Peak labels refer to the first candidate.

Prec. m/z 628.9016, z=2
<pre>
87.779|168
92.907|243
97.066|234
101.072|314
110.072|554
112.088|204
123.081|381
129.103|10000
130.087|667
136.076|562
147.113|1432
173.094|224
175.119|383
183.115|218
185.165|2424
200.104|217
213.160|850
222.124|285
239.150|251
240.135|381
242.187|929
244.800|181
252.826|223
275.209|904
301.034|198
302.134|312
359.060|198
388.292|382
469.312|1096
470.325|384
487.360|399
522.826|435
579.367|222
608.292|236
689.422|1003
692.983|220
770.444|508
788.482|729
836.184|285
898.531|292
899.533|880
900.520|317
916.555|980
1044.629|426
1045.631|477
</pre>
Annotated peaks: 147.113 -> y1 +K, 275.209 -> y2 +K, 388.292 -> y3 +L, 487.360 -> y4 +V, 689.422 -> y6 +SD, 788.482 -> y7 +V, 916.555 -> y8 +Q, 1044.629 -> y9 +K, 522.826 -> y9++, 579.367 -> y10++ +L, 213.160 -> b2 +VL, 469.312 -> b4 +KQ, 770.444 -> b7 +VSD, 129.103 -> y1-H2O, 130.087 -> y1-NH3, 898.531 -> y8-H2O, 899.533 -> y8-NH3, 185.165 -> a2, 242.187 -> internal LK, 302.134 -> internal VSD, 101.072 -> imm Q, 1045.631 -> y9 isotope
Ranking:
1) VLKQVSDVLKK	99%
Modified residues: none
Monoisotopic mass: 1255.7864 Da
Precursor mass error: +1.8 ppm
Backbone bonds with an ion: 9 of 10
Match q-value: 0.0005
Protein: OmpA-like domain-containing protein (NITMOv2_2507, A0A0K2GD97)
Protein positions: 406-416

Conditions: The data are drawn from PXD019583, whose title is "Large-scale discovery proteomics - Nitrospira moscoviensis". The sample material stems from Nitrospira moscoviensis. Digest: trypsin. Instrument: Q Exactive.